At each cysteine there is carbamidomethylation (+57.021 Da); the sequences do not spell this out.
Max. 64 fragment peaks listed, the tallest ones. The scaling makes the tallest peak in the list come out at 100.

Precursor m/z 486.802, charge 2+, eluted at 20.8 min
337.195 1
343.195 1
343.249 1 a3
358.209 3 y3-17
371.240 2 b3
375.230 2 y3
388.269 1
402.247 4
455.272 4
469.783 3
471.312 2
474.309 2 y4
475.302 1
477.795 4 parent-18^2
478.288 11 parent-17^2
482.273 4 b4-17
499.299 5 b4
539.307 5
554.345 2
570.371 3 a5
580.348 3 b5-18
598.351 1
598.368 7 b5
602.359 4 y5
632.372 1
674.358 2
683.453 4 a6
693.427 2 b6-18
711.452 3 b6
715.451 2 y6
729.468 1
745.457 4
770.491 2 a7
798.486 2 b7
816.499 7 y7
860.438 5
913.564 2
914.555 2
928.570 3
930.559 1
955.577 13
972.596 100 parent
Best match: RTIQVLSR, near certain, 99%
Formula: C41H77N15O12; Protein match: Chaperone protein ClpB (clpB, Q9A9T4); Residues: 189-196; Species: Caulobacter vibrioides; Observed mass: 971.589 Da; Residues whose order the peaks leave open: none

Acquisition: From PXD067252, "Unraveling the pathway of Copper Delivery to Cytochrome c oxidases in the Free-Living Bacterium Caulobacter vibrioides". Sample species: Caulobacter vibrioides NA1000. Recorded for this sample: strain: NA1000; material: whole cells. The proteins had been digested by trypsin. These spectra were measured on timsTOF Pro.